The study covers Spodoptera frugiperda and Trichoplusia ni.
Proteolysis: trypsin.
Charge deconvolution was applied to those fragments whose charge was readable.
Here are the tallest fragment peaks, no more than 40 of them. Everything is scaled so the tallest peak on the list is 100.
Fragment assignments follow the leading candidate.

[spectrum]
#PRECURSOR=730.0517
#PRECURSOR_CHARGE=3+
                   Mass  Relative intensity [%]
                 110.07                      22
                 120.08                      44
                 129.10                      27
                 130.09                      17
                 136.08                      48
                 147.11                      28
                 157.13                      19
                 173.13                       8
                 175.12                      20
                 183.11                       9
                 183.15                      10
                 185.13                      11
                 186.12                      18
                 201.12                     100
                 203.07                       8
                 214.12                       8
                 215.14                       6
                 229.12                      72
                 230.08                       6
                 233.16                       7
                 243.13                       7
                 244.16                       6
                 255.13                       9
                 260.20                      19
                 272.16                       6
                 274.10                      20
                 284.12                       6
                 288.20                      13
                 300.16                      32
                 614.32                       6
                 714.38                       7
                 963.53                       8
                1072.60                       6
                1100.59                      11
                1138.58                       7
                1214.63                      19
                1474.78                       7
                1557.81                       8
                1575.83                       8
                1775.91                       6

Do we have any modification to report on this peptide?
Yes, report deamidation on N1.

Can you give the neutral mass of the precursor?
A neutral mass of 2187.133 Da follows from (m/z − 1.00728) × 3.

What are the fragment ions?
147.11 y1 +K, 260.20 y2 +L, 244.16 y4²⁺ +QV, 963.53 y8, 1100.59 y9 +H, 1214.63 y10 +N, 1474.78 y12 +FI, 1575.83 y13 +T, 1775.91 y15 +EA, 229.12 b2 +N(deam)L, 300.16 b3 +A, 129.10 y1-H2O, 130.09 y1-NH3, 1557.81 y13-H2O, 201.12 a2, 272.16 a3, 157.13 LA-CO internal, 185.13 LA internal, 215.14 LE-CO internal, 243.13 LE internal, 110.07 imm(H), 120.08 imm(F)

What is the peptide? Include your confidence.
N(deam)LALEATFINHNFSQQVLK, probability 0.95

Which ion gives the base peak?
Ion a2 is the peak at m/z 201.12: the first 2 residues (NL), charge 1+, minus CO.